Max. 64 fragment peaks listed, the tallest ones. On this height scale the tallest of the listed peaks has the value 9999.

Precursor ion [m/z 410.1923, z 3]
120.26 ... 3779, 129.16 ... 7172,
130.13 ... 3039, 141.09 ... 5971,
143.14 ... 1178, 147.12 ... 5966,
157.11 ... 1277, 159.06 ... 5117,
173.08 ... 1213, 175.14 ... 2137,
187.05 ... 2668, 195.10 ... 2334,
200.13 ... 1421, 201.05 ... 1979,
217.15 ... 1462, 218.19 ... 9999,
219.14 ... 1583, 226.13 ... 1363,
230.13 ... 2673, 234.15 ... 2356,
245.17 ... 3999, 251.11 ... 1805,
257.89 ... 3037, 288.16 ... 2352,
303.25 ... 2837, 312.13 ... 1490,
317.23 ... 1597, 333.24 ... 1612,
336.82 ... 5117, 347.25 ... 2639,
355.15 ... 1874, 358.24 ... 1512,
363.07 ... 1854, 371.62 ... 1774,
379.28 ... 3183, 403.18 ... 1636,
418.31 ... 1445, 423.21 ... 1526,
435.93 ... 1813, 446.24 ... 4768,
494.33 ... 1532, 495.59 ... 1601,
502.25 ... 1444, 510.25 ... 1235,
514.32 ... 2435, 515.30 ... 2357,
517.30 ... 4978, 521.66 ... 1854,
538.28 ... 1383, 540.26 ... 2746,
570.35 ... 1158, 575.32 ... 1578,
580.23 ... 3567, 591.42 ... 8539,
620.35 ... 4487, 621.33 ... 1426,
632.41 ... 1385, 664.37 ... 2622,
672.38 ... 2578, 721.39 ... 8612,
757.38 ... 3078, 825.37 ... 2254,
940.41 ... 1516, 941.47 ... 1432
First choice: ADGDLHC[Propionamide]LDAK
Confidence: 70%
Neutral mass: 1227.555 Da
Peak annotations:
| m/z | ion |
|---|---|
| 129.16 | y1-H2O |
| 147.12 | y1 |
| 159.06 | a2 |
| 187.05 | b2 |
| 200.13 | y2-H2O |
| 218.19 | y2 |
| 226.13 | b3-H2O |
| 333.24 | y3 |
| 379.28 | y6^2 |
| 435.93 | y7^2 |
| 446.24 | y4 |
| 521.66 | y9^2 |
| 620.35 | y5 |
| 621.33 | y5 isotope |
| 757.38 | y6 |

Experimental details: The protein sample was treated with trypsin for digestion. The instrument in this experiment was Orbitrap Fusion; ions were fragmented by HCD. Fragment masses are of low resolution, good to about 0.5 m/z.